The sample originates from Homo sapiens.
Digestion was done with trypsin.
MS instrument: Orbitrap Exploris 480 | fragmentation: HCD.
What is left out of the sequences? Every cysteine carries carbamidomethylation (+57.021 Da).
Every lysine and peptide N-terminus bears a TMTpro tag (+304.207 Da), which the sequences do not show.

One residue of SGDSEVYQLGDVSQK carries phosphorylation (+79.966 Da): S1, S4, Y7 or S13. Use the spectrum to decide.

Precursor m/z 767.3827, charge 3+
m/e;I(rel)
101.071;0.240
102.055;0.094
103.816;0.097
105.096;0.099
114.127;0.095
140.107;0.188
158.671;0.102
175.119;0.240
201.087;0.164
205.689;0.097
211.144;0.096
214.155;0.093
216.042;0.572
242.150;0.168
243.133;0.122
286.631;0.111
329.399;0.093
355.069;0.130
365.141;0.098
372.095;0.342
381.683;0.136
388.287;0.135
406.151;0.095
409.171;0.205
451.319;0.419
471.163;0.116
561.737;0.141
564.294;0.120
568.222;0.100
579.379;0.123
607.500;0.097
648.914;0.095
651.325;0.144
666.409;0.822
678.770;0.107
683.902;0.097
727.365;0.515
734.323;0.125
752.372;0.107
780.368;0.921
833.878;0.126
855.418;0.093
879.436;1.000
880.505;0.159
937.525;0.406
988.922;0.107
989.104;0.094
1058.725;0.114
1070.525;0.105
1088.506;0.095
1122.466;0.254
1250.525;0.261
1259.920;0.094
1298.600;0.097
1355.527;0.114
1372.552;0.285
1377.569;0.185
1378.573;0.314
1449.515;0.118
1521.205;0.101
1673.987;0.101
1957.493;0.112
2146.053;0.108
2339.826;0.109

The modified site is Y7, giving SGDSEVY(ph)QLGDVSQK. The signal assigned to b4 at 651.325, b5 at 780.368 and b6 at 879.436 is compatible with Y7 and not with S4. Compatible with b4 at 651.325, b5 at 780.368 and b6 at 879.436: Y7. Not compatible: S1. Compatible with y3 at 666.409, y6 at 937.525 and b8 at 1250.525: Y7. Not compatible: S13.

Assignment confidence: very high, 99%
Fragment annotation:
101.071  Imm-Q
102.055  Imm-E
216.042  Imm-Y(ph)
451.319  y1
471.163  int(VY(ph)Q)
564.294  b3
579.379  y2
651.325  b4
666.409  y3
752.372  y10-NH3++
780.368  b5
879.436  b6
880.505  y5
937.525  y6
1122.466  b7
1250.525  b8